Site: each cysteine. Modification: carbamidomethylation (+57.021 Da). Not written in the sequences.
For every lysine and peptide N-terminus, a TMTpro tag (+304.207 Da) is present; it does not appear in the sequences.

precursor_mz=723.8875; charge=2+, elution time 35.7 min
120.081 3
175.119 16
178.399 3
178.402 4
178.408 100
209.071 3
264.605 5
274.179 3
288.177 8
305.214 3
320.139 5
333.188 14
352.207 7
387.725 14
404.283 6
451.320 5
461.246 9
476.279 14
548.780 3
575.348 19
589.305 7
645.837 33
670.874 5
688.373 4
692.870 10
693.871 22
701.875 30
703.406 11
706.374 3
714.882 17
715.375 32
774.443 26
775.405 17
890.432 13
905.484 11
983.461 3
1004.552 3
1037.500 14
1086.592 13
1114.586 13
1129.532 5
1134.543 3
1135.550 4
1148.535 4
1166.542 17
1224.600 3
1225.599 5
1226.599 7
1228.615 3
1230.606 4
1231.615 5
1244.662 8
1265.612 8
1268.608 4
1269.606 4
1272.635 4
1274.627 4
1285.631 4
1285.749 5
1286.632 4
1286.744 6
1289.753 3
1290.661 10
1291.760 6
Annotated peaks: -
Candidates: no peptide assigned

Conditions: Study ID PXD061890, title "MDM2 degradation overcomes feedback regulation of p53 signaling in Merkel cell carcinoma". The sample material stems from Homo sapiens. The proteins were cleaved with trypsin. Fragmentation: HCD; instrument: Orbitrap Fusion Lumos.